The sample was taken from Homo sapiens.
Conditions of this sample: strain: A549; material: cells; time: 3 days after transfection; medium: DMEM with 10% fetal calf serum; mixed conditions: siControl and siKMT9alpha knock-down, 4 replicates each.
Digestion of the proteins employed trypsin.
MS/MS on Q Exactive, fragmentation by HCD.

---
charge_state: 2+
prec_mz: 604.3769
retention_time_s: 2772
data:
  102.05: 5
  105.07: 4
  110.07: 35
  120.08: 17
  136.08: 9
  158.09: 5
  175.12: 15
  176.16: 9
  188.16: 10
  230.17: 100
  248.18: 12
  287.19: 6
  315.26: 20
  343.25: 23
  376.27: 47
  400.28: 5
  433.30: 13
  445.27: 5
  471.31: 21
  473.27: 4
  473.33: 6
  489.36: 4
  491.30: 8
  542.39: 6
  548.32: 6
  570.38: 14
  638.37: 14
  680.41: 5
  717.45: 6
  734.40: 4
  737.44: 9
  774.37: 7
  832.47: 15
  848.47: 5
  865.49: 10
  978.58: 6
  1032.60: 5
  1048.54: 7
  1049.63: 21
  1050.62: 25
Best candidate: (+229.16)-LGAVFDK(+229.16)
Assignment confidence: near certain
Formula: C51[13C]8H96N10[15N]2O14; Intensity explained: 58%; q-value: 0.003; Stretches of unproven order: none
Fragment annotation: Imm-F at 120.08, intact tag at 230.17, a1 at 315.26, b1 at 343.25, y1 at 376.27, b2 at 400.28, b3 at 471.31, y2 at 491.30, a4 at 542.39, b4 at 570.38, y3 at 638.37, b5 at 717.45, y4 at 737.44, b6 at 832.47, y6-NH3 at 848.47, y6 at 865.49